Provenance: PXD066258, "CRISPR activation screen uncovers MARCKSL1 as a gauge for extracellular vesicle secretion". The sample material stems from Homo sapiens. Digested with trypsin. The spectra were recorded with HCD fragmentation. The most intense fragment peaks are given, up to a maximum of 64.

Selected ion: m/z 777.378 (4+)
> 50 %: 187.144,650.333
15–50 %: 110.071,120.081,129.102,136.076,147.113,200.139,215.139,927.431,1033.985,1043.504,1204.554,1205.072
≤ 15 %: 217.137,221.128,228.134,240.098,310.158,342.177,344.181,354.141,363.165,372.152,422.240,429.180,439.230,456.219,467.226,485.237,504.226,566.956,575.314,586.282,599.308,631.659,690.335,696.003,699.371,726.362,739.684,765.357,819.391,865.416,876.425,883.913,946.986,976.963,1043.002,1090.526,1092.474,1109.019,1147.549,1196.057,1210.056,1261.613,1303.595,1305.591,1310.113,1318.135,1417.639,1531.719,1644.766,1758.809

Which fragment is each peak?
imm(F) at 120.081, y1-H2O at 129.102, y1 at 147.113, a2 at 187.144, int(NI-CO) at 200.139, b2 at 215.139, int(NI) at 228.134, int(NIN) at 342.177, b3 at 344.181, int(EQN-H2O) at 354.141, int(EQN) at 372.152, y3 at 422.240, int(NINN) at 456.219, int(IEQN) at 485.237, int(PMFQ) at 504.226, b5 at 586.282, y5 at 650.333, b6 at 699.371, y11++ at 726.362, y6 at 765.357, y13++ at 819.391, y14++ at 883.913, y15++ at 927.431, y16++ at 976.963, y17++ at 1033.985, y18++ at 1090.526, y19++ at 1147.549, y20-NH3++ at 1196.057, y22++ at 1318.135

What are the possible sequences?
1) TIEQNINNLNVSEADRKC(cam)EIDPMFQK - secure

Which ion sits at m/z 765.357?
The annotation at m/z 765.357 is y6, which stands for the last 6 residues (DPMFQK), charge 1+.

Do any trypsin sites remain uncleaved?
The peptide has 2, after R16 and K17.

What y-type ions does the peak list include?
y1, y3, y5, y6, y11, y13, y14, y15, y16, y17, y18, y19 and y22.